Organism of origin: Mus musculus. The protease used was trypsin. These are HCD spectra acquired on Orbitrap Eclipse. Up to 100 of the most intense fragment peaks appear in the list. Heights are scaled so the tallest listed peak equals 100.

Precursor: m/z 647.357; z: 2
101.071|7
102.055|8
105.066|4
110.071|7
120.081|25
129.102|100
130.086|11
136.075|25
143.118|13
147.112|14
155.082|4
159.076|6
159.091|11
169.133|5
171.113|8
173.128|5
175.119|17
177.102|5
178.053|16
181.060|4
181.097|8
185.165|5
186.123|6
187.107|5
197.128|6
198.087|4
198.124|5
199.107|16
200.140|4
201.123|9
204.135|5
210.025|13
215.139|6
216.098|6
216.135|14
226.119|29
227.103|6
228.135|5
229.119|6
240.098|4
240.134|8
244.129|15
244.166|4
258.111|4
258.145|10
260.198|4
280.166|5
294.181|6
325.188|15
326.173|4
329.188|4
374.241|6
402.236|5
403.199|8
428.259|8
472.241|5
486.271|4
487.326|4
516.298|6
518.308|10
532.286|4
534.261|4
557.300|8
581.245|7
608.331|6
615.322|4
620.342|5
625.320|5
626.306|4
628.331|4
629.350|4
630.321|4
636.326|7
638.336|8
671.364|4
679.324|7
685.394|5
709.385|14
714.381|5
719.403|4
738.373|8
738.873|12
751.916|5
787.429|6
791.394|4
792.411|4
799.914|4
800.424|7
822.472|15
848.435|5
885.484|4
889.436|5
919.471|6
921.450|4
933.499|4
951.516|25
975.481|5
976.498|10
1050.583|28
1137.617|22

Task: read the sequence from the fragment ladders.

Since the precursor at m/z 647.357 has charge 2+, its neutral mass is 1292.699 Da.

y ions in order from the C-terminus, measured from water plus a proton (19.018):
y1 147.112: +128.094 = K
y2 294.181: +147.069 = F
y? 709.385: +415.204 = an unread stretch
y? 822.472: +113.087 = L/I
y? 951.516: +129.044 = E
y? 1050.583: +99.067 = V
y? 1137.617: +87.034 = S
What remains between the final y ion and the whole peptide (MH+)? 156.09 = V with the terminal +57.02

Take a proton (1.007) as the start and read the b series from the N-terminus:
b2 244.129: +243.122 = a mass that would fit D + K, or R + S
b4 472.241: +228.112 = a mass that would fit D + L/I, or E + V, or M + P

Result: [+57.0215]-VSVEL(415.204 Da)FK, incomplete where a mass is shown. I and L are not distinguished.

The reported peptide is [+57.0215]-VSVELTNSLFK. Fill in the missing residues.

- TNSL: calculated 415.207, observed 415.204
Total: 1292.698 Da calculated, 1292.699 Da from the precursor.

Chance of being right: 0.85
Peaks accounted for: imm(E) at 102.055, imm(F) at 120.081, a1 at 129.102, y1-NH3 at 130.086, y1 at 147.112, a2 at 216.135, b2-H2O at 226.119, b2 at 244.129, y2 at 294.181, b3-H2O at 325.188, b4 at 472.241, y6 at 709.385, y7 at 822.472, y8-H2O at 933.499, y8 at 951.516, y9 at 1050.583, y10 at 1137.617